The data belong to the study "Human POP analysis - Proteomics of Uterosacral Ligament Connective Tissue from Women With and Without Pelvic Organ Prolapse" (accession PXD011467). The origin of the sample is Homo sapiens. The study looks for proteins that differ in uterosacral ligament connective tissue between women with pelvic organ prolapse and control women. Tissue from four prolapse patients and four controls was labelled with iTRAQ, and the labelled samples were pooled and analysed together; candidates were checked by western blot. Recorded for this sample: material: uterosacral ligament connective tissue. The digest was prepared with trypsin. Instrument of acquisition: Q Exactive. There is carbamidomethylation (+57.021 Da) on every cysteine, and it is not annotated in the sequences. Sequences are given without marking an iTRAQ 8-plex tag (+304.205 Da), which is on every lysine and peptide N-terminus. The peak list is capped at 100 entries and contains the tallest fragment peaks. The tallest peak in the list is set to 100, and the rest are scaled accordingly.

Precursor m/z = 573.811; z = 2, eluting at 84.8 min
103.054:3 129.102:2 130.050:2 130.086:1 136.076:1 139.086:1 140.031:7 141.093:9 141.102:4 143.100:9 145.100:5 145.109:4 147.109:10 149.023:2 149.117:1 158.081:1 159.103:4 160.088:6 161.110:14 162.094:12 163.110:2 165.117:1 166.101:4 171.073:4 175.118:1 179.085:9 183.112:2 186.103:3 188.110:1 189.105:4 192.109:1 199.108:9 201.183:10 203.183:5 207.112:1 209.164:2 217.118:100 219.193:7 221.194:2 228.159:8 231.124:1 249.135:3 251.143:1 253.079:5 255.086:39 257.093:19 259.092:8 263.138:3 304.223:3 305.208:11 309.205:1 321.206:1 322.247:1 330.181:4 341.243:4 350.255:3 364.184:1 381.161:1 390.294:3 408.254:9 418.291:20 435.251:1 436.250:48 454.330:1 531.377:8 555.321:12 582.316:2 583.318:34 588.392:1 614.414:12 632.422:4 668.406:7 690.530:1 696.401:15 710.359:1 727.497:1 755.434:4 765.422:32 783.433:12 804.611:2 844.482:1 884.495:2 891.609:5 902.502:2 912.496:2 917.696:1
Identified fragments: 217.118 y2+ | 364.184 y3+ | 436.250 b1+ | 583.318 b2+ | 696.401 b3+ | 783.433 b4+ | 199.108 y2-H2O+ | 765.422 b4-H2O+ | 912.496 b5-H2O+ | 408.254 a1+ | 555.321 a2+ | 668.406 a3+ | 755.434 a4+
Assignment: MFLSFPT, 0.90
Matched intensity: 45% | Measured neutral mass: 1145.607 Da | Cleavage: one end was not made by the enzyme | Order not shown by the fragments: P6-T7